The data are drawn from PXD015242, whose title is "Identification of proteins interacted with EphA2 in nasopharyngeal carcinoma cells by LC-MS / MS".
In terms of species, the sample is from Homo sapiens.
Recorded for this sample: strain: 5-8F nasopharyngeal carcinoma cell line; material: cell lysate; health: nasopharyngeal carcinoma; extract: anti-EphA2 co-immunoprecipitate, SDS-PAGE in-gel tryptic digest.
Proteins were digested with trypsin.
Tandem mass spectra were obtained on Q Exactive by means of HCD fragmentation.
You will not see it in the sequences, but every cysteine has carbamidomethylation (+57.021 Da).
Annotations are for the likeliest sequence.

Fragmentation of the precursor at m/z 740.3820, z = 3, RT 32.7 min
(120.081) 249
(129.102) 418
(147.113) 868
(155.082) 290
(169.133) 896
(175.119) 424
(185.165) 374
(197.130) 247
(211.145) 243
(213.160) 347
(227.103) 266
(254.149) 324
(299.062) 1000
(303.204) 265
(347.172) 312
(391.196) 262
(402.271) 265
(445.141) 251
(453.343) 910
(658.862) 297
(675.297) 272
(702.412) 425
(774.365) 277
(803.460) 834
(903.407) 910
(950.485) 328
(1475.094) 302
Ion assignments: {"147.113": "y1", "303.204": "y3", "402.271": "y4", "702.412": "y8", "803.460": "y9", "950.485": "y10", "658.862": "y14++", "213.160": "b2", "675.297": "b6", "774.365": "b7", "903.407": "b8", "129.102": "y1-H2O", "185.165": "a2", "169.133": "internal-PV-CO", "197.130": "internal-PV", "227.103": "internal-EP", "254.149": "internal-PVG"}
Rank 1: VIM[Oxidation]GEEVEPVGLM[Oxidation]TGSGVVGVK (90%)
Mods: oxidation on M3 and oxidation on M13
Chemical formula: C95H163N23O33S2
Calculated monoisotopic mass: 2218.1225 Da
Bond coverage: 10 of 21
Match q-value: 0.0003
Protein's organism: Homo sapiens
Observed mass: 2218.124 Da
Residues the ladder does not order: V1-I2, M3-E6, P9-L12, G15-V18, G20-V21